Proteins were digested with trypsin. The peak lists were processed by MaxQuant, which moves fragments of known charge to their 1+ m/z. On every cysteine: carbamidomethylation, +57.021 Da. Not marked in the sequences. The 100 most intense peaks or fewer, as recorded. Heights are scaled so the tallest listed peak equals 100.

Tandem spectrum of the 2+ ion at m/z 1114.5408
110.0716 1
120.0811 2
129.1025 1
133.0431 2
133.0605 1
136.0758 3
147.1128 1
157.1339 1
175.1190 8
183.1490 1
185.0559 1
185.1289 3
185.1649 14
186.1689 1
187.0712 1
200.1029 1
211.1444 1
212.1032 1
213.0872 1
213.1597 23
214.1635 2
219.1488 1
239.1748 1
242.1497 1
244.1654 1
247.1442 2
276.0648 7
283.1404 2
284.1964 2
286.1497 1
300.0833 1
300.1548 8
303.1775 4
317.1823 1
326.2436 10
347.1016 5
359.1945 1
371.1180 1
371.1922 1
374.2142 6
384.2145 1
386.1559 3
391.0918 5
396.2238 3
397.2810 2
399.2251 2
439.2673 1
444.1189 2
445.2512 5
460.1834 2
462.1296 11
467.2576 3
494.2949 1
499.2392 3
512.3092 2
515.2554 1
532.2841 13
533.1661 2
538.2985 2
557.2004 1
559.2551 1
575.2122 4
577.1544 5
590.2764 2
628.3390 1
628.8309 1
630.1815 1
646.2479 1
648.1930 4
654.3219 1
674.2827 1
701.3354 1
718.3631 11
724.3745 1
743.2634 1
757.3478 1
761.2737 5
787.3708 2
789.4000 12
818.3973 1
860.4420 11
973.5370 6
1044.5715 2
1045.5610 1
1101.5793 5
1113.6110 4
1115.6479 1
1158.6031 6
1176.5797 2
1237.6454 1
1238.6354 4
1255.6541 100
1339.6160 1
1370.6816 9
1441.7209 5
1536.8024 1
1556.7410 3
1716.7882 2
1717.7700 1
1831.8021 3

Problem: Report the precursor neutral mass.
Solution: 2227.067 Da, the result of (m/z minus 1.00728) times 2.

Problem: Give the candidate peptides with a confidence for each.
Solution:
- LVLADCDADPGGALAAWSAAQR (0.99)

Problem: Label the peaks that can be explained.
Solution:
immonium C(cam)	133.0431
internal LA-28	157.1339
y1	175.1190
internal LA	185.1289
a2	185.1649
a2 M+1	186.1689
internal AD	187.0712
internal AQ	200.1029
internal PGG	212.1032
internal DP	213.0872
b2	213.1597
b2 M+1	214.1635
internal GAL	242.1497
internal DC	276.0648
internal PGGA	283.1404
internal VLA	284.1964
y2-17	286.1497
internal LAD	300.1548
y2	303.1775
b3	326.2436
internal ADC	347.1016
y3	374.2142
internal DCD	391.0918
internal PGGAL	396.2238
b4	397.2810
internal VLAD	399.2251
y4	445.2512
internal LADC	460.1834
internal ADCD	462.1296
internal PGGALA	467.2576
b5-18	494.2949
b5	512.3092
y5-17	515.2554
y5	532.2841
b6-18	654.3219
y6-17	701.3354
y6	718.3631
b7	787.3708
y7	789.4000
y8	860.4420
y11	1101.5793
y12	1158.6031
y13-18	1237.6454
y13-17	1238.6354
y13	1255.6541
y14	1370.6816
y15	1441.7209
y16	1556.7410
y17	1716.7882
y18	1831.8021

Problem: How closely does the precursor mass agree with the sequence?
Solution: The m/z calculates to 1114.5419, so the error is -1.0 ppm.